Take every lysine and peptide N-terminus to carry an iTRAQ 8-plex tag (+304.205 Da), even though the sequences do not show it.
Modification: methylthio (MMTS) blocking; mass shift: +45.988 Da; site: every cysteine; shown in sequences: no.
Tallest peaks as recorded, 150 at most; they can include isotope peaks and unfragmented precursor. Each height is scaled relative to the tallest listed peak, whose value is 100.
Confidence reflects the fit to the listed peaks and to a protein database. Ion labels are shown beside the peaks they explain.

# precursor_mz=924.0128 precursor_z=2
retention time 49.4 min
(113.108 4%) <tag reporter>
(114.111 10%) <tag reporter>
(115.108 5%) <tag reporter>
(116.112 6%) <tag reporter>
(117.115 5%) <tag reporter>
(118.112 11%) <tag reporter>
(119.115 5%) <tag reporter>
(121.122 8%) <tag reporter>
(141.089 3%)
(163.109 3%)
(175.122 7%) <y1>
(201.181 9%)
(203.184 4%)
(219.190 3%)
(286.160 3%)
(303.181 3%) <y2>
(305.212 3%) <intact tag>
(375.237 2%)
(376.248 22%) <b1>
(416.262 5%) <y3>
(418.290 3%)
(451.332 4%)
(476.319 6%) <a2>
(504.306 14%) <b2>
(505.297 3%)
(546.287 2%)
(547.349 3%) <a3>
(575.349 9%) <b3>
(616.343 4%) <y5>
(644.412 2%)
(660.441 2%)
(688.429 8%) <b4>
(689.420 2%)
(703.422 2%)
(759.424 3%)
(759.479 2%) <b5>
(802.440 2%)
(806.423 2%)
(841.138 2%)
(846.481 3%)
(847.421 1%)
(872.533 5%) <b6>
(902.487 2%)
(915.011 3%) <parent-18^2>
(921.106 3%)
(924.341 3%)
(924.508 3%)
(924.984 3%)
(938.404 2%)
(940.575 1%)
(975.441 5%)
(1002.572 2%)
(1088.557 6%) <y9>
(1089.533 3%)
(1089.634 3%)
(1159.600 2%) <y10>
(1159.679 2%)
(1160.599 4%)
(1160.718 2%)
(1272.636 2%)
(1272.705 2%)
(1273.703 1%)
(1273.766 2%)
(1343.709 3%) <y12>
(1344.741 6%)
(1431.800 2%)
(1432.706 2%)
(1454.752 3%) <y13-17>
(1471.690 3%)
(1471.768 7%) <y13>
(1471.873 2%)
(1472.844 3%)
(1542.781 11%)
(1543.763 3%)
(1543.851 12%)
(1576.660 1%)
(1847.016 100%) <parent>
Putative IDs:
#1 AQALAIETEAELQR (0.99)
Monoisotopic mass: 1846.0103 Da
Explained intensity: 65%
Backbone bonds with an ion: 10 of 13
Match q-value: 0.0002
Protein's organism: Homo sapiens
Precursor neutral mass: 1846.011 Da
Residues the ladder does not order: E7-E9, A10-E11

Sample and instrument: The sample analysed here came from Homo sapiens. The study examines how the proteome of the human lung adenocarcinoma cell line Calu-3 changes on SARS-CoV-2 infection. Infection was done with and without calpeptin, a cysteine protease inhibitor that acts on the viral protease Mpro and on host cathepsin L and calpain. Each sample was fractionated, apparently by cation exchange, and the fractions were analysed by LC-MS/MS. Protease for the digest: trypsin. What were the spectra measured on? TripleTOF 5600.